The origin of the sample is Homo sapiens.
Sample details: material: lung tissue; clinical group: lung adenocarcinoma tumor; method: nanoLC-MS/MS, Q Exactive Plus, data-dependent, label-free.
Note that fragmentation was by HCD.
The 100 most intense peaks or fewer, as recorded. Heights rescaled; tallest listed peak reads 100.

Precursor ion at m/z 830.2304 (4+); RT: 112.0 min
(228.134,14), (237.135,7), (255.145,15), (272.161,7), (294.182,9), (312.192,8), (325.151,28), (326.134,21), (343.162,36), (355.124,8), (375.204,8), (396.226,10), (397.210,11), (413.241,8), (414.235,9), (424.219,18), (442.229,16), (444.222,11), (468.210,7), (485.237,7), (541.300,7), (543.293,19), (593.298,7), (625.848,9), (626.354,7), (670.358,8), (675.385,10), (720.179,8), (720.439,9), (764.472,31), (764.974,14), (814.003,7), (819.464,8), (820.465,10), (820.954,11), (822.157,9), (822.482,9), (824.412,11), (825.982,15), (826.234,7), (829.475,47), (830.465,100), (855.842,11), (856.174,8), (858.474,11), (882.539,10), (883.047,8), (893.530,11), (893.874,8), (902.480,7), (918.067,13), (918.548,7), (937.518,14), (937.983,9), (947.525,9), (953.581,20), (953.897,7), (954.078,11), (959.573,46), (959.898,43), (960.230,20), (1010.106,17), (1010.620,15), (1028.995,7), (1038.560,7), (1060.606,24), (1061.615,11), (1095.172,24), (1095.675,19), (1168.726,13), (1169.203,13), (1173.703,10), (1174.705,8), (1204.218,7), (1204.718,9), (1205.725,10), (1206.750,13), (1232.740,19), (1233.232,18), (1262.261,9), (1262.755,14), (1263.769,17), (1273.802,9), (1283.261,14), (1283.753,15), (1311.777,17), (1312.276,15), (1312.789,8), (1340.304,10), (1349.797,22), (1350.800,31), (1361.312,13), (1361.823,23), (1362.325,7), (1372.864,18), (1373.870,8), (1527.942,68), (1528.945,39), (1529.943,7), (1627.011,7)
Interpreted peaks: 255.145 (y2 +VH); 312.192 (y6 2+); 720.439 (y7 +P); 1527.942 (y14); 764.472 (y14 2+); 1627.011 (y15 +V); 814.003 (y15 2+); 882.539 (y16 2+ +H); 918.067 (y17 2+ +A); 953.581 (y18 2+ +A); 1010.106 (y19 2+ +L); 1095.172 (y21 2+ +GI); 1168.726 (y22 2+ +F); 1204.218 (y23 2+ +A); 1232.740 (y24 2+ +G); 822.157 (y24 3+); 1283.261 (y25 2+ +T); 855.842 (y25 3+); 893.530 (y26 3+ +L); 959.573 (y28 3+ +PT); 228.134 (b2 +QV); 343.162 (b3 +D); 442.229 (b4 +V); 237.135 (y2-H2O); 325.151 (b3-H2O); 326.134 (b3-NH3); 424.219 (b4-H2O); 414.235 (a4); 825.982 (p-NH3 4+); 272.161 (int LTG); 413.241 (int PTLT); 541.300 (int PTLTGA); 764.974 (y14 2+ isotope); 826.234 (p-NH3 4+ isotope); 856.174 (y25 3+ isotope); 883.047 (y16 2+ isotope); 954.078 (y18 2+ isotope); 1095.675 (y21 2+ isotope); 1204.718 (y23 2+ isotope); 1233.232 (y24 2+ isotope); 1283.753 (y25 2+ isotope); 1528.945 (y14 isotope); 1529.943 (y14 2nd isotope)
Peptide call: QVDVPTLTGAFGILAAHVPTLQVLRPGLVVVH (confidence 99%)
Elemental formula: C154H253N41O40
Calculated monoisotopic mass: 3316.9024 Da
Share of listed intensity explained: 47%
Bond coverage: 18 of 31
Order taken from the database: Q1-V2, P5-T6, G12-I13, P19-R25, G27-V30, V31-H32